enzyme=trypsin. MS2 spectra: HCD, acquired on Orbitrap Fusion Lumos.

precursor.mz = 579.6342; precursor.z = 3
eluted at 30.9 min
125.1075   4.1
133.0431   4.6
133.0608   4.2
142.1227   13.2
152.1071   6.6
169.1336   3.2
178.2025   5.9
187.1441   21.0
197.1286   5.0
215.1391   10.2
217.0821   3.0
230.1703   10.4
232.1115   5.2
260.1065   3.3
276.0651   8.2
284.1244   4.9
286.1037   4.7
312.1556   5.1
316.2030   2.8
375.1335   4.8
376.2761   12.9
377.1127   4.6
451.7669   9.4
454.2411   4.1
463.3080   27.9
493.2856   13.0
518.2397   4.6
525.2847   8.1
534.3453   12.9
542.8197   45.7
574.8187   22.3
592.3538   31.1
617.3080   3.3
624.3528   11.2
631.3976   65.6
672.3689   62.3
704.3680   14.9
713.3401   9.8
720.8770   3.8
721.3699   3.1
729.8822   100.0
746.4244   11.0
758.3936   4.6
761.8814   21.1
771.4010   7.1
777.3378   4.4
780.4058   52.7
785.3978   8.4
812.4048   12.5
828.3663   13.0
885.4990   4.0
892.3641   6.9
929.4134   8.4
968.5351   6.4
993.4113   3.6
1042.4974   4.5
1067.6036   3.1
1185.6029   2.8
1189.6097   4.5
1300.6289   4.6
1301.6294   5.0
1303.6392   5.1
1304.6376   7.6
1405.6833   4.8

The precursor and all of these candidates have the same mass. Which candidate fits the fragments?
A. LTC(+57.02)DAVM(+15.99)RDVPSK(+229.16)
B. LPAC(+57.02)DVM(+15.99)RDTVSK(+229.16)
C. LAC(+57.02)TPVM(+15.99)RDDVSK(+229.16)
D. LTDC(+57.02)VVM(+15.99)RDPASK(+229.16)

D, sequence LTDC(+57.02)VVM(+15.99)RDPASK(+229.16).

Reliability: secure
Fragment matches:
mz,ion
133.0431,Imm-C(cam)
187.1441,a2
197.1286,b2-18
215.1391,b2
230.1703,cleaved tag
284.1244,internal DPA
312.1556,b3-18
316.2030,y4^2+
375.1335,internal DC(+57.02)V
376.2761,y1
377.1127,internal TDC(+57.02)
451.7669,y6^2+
463.3080,y2
493.2856,y7-64^2+
518.2397,internal VM(+15.99)RD
525.2847,y7^2+
534.3453,y3
542.8197,y8-64^2+
574.8187,y8^2+
592.3538,y9-64^2+
624.3528,y9^2+
631.3976,y4
672.3689,y10-64^2+
704.3680,y10^2+
729.8822,y11-64^2+
746.4244,y5
761.8814,y11^2+
780.4058,y12-64^2+
812.4048,y12^2+
885.4990,y6-17
1042.4974,b9-64